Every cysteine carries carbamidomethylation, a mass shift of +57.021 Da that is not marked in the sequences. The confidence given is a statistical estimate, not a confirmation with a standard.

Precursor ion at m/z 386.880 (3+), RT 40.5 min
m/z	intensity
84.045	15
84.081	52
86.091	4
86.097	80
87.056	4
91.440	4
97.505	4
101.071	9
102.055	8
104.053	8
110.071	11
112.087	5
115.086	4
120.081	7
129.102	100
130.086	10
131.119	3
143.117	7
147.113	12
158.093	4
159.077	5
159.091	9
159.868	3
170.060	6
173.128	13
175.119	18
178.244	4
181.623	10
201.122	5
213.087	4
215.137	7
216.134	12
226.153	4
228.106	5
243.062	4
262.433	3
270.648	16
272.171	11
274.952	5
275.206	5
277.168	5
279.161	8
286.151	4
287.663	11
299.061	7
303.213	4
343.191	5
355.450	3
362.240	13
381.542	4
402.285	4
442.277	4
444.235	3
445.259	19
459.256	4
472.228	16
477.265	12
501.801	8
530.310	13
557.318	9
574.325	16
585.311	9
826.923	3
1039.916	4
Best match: WRELPDSKK - almost certain, 99%
PTMs: none; Calculated monoisotopic mass: 1157.6193 Da; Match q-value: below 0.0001; Protein match: Transcription factor A, mitochondrial (TFAM, Q00059); Location: 88-96; Species: Homo sapiens; Observed mass: 1157.618 Da; Residues whose order the peaks leave open: W1-R2
Peaks accounted for:
147.113: y1
275.206: y2
362.240: y3
181.623: y3^2+
477.265: y4
574.325: y5
287.663: y5^2+
343.191: b2
472.228: b3
585.311: b4
129.102: y1-H2O
130.086: y1-NH3
459.256: y4-H2O
228.106: b3-NH3^2+
444.235: a3
557.318: a4
84.045: E-H2O immonium
84.081: K-NH3 immonium
86.097: L/I immonium
102.055: E immonium
112.087: R-NH3 immonium
159.091: W immonium

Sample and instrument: Organisms in this study: Homo sapiens and Mus musculus. The protease here was trypsin. Measurements were performed with Q Exactive as the instrument.